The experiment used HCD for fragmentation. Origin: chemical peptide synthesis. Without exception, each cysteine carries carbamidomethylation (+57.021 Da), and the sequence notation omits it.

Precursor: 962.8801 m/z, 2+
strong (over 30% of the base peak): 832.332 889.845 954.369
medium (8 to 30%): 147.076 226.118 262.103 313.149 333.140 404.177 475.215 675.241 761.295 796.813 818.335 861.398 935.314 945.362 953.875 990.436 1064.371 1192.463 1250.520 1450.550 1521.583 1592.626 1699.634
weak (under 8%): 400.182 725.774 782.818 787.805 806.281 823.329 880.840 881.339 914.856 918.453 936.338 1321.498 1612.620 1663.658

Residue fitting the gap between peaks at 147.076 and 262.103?
The gap amounts to 115.027; the matching residue is aspartate (D) at residue mass 115.027.

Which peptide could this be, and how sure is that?
PQSSCDMEEKEEAAADQ 0.99

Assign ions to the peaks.
y1 147.076, y2 262.103, y3 333.140, y4 404.177, y5 475.215, y8 861.398, y9 990.436, y11 1250.520, y14 1612.620, y15 1699.634, b2 226.118, b3 313.149, b4 400.182, b6 675.241, b7 806.281, b8 935.314, b9 1064.371, b10 1192.463, b11 1321.498, b12 1450.550, b12²⁺ 725.774, b13 1521.583, b13²⁺ 761.295, b14 1592.626, b14²⁺ 796.813, b15 1663.658, b15²⁺ 832.332, b16²⁺ 889.845, b14-H2O²⁺ 787.805, b15-H2O²⁺ 823.329, b16-H2O²⁺ 880.840, b16-NH3²⁺ 881.339, parent-H2O²⁺ 953.875, parent-NH3²⁺ 954.369

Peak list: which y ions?
y1, y2, y3, y4, y5, y8, y9, y11, y14 and y15.

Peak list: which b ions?
b2, b3, b4, b6, b7, b8, b9, b10, b11, b12, b13, b14, b15 and b16.